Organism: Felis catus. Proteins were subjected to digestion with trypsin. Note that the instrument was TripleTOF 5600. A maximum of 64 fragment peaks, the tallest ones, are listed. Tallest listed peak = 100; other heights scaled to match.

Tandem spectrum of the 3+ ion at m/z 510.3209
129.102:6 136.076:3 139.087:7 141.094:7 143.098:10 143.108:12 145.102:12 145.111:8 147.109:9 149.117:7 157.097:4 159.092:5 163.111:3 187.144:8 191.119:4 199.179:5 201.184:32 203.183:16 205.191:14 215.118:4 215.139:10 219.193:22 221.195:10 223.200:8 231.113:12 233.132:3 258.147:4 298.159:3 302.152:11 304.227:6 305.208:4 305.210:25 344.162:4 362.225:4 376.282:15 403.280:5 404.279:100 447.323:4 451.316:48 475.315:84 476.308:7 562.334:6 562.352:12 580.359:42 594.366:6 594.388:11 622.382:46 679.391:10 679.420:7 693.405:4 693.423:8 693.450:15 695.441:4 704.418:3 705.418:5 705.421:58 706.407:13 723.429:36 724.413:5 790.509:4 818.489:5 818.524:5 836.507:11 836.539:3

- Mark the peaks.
  int TL-CO = 187.144 | int TL = 215.139 | tag ion = 305.210 | a(1) = 376.282 | b(1) = 404.279 | a(2) = 447.323 | y(1) = 451.316 | b(2) = 475.315 | y(2)-H2O = 562.352 | y(2) = 580.359 | a(3) = 594.388 | b(3) = 622.382 | b(4)-H2O = 705.421 | b(4) = 723.429 | b(5) = 836.507

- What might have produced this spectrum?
  * [iTRAQ8plex]-VAFTLLEK[iTRAQ8plex] (0.99)

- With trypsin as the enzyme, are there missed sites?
  No, none.